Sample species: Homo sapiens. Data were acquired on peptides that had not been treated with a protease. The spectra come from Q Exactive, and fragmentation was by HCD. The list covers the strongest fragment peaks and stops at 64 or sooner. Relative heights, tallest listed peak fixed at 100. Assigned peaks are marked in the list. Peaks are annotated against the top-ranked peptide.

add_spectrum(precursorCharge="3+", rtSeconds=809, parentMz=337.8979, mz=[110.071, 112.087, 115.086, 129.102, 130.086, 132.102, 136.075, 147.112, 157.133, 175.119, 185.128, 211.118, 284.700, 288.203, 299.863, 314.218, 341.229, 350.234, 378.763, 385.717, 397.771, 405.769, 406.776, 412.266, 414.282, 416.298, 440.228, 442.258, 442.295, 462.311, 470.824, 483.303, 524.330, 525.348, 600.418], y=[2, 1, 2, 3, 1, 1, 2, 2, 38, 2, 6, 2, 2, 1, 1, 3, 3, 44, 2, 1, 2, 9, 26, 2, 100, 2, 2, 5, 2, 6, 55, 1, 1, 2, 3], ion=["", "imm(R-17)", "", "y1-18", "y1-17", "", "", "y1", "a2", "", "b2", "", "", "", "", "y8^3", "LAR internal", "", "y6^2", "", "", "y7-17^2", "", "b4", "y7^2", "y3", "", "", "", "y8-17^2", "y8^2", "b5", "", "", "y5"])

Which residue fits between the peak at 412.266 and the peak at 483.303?
Gap of 71.037 observed, consistent with residue mass 71.037 for alanine (A).

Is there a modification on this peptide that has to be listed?
No, there is none to report.

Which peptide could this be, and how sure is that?
ALARALIRK
Certainty: 0.95